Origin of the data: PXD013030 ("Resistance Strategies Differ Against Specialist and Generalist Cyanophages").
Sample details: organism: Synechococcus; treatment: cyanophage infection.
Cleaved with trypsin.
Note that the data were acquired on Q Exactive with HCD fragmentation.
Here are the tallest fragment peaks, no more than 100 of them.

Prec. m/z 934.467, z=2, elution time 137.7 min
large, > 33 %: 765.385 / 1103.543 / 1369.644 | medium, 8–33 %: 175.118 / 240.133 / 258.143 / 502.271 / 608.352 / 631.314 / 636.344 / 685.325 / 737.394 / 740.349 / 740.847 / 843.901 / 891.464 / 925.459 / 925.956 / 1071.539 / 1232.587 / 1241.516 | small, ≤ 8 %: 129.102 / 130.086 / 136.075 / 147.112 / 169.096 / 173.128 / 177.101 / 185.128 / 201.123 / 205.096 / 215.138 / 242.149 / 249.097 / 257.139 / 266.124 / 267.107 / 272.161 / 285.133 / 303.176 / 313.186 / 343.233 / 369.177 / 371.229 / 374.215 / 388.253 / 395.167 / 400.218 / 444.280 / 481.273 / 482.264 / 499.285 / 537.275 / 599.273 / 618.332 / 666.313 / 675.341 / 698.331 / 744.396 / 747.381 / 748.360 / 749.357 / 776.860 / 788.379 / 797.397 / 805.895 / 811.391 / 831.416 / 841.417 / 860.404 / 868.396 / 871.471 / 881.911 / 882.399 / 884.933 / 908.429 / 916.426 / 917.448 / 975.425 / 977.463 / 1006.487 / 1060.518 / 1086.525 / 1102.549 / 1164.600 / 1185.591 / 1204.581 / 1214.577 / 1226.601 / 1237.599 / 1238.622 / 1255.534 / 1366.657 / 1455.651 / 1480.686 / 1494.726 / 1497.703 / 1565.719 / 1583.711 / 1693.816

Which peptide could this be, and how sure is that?
VSALQHEPDFIEQAQR (confidence 99%)

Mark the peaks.
169.096 b2-H2O, 175.118 y1, 185.128 internal-AL, 240.133 b3-H2O, 242.149 internal-LQ, 249.097 internal-HE-H2O, 258.143 b3, 266.124 internal-QH, 267.107 internal-HE, 272.161 internal-SAL, 303.176 y2, 313.186 internal-ALQ, 343.233 a4, 371.229 b4, 374.215 y3, 395.167 internal-QHE, 400.218 internal-SALQ, 481.273 b5-H2O, 499.285 b5, 502.271 y4, 608.352 a6, 618.332 b6-H2O, 631.314 y5, 636.344 b6, 685.325 y11^2, 737.394 a7, 740.349 y12-H2O^2, 740.847 y12-NH3^2, 744.396 y6, 747.381 b7-H2O, 748.360 b7-NH3, 749.357 y12^2, 765.385 b7, 805.895 y13^2, 841.417 y14^2, 884.933 y15^2, 891.464 y7, 925.459 parent-H2O^2, 925.956 parent-NH3^2, 977.463 b9, 1006.487 y8, 1086.525 y9-NH3, 1103.543 y9, 1214.577 y10-H2O, 1232.587 y10, 1366.657 b12, 1369.644 y11, 1480.686 y12-NH3, 1494.726 b13, 1497.703 y12, 1693.816 b15

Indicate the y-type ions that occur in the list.
y1, y2, y3, y4, y5, y6, y7, y8, y9, y10, y11, y12, y13, y14 and y15.

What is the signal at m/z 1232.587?
The signal at m/z 1232.587 corresponds to y10, namely the last 10 residues (EPDFIEQAQR), charge 1+.